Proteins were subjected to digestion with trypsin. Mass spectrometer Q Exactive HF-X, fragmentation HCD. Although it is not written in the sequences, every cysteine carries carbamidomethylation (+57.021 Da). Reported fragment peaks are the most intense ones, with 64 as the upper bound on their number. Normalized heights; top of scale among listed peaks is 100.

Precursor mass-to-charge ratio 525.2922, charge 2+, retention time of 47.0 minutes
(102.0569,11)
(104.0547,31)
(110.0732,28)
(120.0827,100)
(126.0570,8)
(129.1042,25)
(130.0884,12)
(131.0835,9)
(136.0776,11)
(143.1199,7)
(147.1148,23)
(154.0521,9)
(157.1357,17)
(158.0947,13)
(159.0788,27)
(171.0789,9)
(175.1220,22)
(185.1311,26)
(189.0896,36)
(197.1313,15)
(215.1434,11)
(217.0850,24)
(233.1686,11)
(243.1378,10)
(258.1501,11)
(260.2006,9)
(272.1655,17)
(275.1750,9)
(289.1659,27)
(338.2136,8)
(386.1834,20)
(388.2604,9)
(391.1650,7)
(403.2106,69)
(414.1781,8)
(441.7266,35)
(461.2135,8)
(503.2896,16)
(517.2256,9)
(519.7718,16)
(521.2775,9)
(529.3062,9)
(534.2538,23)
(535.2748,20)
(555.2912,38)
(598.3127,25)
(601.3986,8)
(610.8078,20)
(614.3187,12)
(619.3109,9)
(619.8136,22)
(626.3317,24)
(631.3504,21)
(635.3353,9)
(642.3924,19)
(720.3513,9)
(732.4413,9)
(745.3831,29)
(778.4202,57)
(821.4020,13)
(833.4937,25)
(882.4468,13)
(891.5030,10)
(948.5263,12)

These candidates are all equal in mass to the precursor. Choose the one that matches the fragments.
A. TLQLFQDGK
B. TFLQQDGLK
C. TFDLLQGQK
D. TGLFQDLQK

D - TGLFQDLQK. Per candidate, the matched b and y ions number 2 for A, 3 for B, 3 for C and 10 for D.

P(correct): 0.99
Interpreted peaks:
- F immonium, 120.08
- y_1-H2O, 129.10
- y_1-NH3, 130.09
- a_2, 131.08
- y_1, 147.11
- b_2, 159.08
- y_2-NH3, 258.15
- b_3, 272.17
- y_2, 275.18
- y_3, 388.26
- internal FQD, 391.17
- y_4, 503.29
- y_5-NH3, 614.32
- y_5, 631.35
- y_6, 778.42
- y_7, 891.50
- y_8, 948.53
Further peaks fit a co-eluting peptide: KALDTIITTVDEEK, 3+, precursor 525.96. Ions: b_5 529.31, b_6 642.39, y_6 720.35, y_7 821.40